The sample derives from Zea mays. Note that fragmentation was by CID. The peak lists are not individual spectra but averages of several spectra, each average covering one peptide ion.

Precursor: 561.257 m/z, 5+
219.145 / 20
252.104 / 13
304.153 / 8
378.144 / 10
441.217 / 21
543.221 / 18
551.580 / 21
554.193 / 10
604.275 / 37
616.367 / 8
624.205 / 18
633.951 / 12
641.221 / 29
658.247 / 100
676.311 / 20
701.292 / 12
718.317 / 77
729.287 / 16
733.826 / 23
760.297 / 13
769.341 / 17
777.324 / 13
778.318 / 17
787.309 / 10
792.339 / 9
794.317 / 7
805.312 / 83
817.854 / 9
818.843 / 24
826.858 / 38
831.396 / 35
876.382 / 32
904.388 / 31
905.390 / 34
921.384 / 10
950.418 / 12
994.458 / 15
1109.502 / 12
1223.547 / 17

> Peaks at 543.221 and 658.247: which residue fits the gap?
The gap amounts to 115.026; the matching residue is aspartate (D) at residue mass 115.027.

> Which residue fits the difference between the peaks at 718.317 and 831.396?
Observed difference: 113.079. Matching residue: leucine or isoleucine (L/I). Residue mass: 113.084.

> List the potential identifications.
#1 NHGSFDFVFVDADKDNYLNYHER (high)

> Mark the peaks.
252.104 is b2 | 304.153 is y2 | 378.144 is b4-H2O | 441.217 is y3 | 543.221 is b5 | 551.580 is y13(3+) | 604.275 is y4 | 641.221 is b6-NH3 | 658.247 is b6 | 676.311 is y10(2+) | 701.292 is y5-NH3 | 718.317 is y5 | 733.826 is y11(2+) | 769.341 is y12(2+) | 777.324 is a7 | 787.309 is b7-H2O | 805.312 is b7 | 817.854 is y13-H2O(2+) | 826.858 is y13(2+) | 831.396 is y6 | 876.382 is y14(2+) | 904.388 is b8 | 905.390 is b8 iso1 | 994.458 is y7 | 1223.547 is y9

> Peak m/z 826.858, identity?
It is y13(2+) at m/z 826.858: the last 13 residues (DADKDNYLNYHER), charge 2+.

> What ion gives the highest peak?
m/z 658.247 is due to b6, that is, the first 6 residues (NHGSFD), charge 1+.

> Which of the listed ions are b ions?
b2, b5, b6, b7 and b8.

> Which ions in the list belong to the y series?
y2, y3, y4, y5, y6, y7, y9, y10, y11, y12, y13 and y14.